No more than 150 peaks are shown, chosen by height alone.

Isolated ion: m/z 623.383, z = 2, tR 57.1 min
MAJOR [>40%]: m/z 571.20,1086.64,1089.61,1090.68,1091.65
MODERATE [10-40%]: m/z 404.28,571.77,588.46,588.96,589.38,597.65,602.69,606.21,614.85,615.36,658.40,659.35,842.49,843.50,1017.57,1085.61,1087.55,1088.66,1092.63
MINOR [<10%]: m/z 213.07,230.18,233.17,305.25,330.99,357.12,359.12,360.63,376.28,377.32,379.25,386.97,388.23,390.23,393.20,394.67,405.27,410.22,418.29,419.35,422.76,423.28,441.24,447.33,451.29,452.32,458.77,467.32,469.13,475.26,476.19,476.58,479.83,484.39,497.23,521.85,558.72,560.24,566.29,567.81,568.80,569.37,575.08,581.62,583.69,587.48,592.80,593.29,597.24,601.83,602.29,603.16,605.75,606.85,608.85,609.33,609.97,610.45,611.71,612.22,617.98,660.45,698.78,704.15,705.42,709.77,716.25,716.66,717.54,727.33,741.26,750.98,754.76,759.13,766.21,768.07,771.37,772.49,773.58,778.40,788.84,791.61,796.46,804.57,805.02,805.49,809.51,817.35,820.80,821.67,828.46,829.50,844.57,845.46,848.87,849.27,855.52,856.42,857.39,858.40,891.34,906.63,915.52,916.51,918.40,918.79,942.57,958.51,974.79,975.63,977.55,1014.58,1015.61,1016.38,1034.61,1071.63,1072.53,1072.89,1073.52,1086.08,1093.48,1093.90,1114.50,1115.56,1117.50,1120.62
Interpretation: (+304.21)-VAIAGAGAVGR, 90%
Mods: a TMTpro tag on the N-terminus
Formula: C48[13C]7H97N15[15N]2O15
Calculated monoisotopic mass: 1244.7526 Da
Cleavages seen: 8 of 10
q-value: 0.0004
Observed mass: 1244.751 Da
Assignments: y8 = 658.40, y9 +I = 771.37, y10 +A = 842.49, b1 +(+304.21)-V = 404.28, b2 +A = 475.26, b3 +I = 588.46, b4 +A = 659.35, b7 +GAG = 844.57, b8 +A = 915.52, b9 +V = 1014.58, b10 +G = 1071.63, a1 = 376.28, precursor-H2O++ = 614.85, precursor-NH3++ = 615.36, b1 13C = 405.27, b4 13C = 660.45, b7 13C = 845.46

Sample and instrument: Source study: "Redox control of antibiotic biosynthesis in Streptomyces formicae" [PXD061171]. The sample under study is from Streptomyces formicae. Conditions of this sample: material: whole-cell biomass; medium: SFM agar; time: 5 days growth. Cleaved with trypsin. Acquisition: CID on Orbitrap Eclipse. MS2 resolution: low (0.5 m/z tolerance).